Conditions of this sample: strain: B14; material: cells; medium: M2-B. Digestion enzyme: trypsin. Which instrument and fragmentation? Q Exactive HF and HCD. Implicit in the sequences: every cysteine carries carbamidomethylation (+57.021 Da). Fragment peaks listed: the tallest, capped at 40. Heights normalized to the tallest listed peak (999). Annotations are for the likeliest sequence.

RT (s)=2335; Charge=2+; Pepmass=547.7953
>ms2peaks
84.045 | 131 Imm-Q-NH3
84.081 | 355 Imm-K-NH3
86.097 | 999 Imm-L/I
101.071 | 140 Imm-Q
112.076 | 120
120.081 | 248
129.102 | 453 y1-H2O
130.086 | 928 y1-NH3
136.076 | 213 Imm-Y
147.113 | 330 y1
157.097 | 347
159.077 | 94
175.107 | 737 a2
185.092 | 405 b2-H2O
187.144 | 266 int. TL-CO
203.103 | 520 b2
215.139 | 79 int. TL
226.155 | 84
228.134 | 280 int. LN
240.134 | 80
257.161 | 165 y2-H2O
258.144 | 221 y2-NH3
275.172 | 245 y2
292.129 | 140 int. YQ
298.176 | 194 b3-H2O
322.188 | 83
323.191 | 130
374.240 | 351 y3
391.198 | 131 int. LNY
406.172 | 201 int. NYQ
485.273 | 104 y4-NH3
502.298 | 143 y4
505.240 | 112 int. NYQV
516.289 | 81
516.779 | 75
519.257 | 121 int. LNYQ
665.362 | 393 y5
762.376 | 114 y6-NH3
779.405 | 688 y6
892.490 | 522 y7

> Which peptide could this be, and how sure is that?
TTLNYQVQK
How sure: 0.99

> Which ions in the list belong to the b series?
b2.

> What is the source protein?
non-reducing end alpha-L-arabinofuranosidase (PBR_2496, D8DZD6), residues 738 to 746.